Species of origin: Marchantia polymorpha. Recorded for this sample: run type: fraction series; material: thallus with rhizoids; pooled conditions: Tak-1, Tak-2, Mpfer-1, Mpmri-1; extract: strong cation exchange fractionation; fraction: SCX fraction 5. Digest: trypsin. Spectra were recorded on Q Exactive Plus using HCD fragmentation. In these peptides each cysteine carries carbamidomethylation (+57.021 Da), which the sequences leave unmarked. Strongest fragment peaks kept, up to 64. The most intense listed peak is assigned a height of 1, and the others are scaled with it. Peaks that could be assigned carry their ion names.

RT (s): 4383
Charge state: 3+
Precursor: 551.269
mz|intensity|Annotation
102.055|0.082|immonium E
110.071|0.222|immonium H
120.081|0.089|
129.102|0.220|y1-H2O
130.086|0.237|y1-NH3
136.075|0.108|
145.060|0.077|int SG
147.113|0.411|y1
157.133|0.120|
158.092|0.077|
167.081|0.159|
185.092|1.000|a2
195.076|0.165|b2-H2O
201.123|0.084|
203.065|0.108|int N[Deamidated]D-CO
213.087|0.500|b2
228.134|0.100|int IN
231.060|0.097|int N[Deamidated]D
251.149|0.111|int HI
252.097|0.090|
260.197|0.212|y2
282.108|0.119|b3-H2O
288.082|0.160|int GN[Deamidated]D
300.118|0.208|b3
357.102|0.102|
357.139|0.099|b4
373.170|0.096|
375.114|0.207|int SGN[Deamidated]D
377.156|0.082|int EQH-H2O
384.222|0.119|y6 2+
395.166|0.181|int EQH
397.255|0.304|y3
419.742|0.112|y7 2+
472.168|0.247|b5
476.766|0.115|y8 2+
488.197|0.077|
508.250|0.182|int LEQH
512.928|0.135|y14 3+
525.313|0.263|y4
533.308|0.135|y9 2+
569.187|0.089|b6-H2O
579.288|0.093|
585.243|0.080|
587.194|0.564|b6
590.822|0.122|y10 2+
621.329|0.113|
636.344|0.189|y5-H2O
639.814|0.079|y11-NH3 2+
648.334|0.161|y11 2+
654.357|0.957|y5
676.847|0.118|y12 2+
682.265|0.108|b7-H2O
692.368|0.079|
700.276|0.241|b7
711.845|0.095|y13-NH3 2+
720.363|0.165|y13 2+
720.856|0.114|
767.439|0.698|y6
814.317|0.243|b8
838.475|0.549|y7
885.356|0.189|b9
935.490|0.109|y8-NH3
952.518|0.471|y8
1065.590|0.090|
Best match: DPSGN[Deamidated]DINALEQHIK (50%); else PDSGN[Deamidated]DINALEQHIK (45%)
Measured neutral mass: 1650.785 Da